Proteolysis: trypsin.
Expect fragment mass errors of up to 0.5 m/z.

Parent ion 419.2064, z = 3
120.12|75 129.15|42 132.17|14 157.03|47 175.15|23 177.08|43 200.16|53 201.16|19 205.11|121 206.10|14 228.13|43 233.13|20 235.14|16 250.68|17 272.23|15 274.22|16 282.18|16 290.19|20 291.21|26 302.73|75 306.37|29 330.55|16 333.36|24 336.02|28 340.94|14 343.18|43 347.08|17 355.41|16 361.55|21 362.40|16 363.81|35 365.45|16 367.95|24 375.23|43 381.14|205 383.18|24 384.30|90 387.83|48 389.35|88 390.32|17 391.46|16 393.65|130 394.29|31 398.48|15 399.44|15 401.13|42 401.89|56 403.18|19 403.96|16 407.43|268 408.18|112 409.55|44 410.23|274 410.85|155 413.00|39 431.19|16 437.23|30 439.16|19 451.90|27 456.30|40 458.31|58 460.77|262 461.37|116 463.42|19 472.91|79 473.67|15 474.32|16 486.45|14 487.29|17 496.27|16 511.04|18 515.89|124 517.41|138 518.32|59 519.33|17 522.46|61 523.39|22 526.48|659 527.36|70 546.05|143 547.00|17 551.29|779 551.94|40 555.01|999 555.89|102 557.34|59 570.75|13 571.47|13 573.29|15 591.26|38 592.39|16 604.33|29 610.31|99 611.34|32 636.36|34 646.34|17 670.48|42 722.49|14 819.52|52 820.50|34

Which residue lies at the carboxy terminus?
Lysine, K.

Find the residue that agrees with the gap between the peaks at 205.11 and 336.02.
They sit 130.91 apart, and that matches methionine (M) (residue mass 131.04).

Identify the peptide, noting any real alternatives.
1. FGMTPGFEGGKK (confident)

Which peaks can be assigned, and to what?
177.08 a2+, 205.11 b2+, 333.36 y6++, 336.02 b3+, 389.35 y4+, 390.32 y4+ iso1, 410.23 y8++, 437.23 b4+, 460.77 y9++, 517.41 y10-H2O++, 526.48 y10++, 555.01 y11++, 591.26 b6+, 592.39 b6+ iso1, 819.52 y8+, 820.50 y8+ iso1

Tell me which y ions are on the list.
y4, y6, y8, y9, y10 and y11.

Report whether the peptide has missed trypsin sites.
Missed cleavage count: 1; located after K11.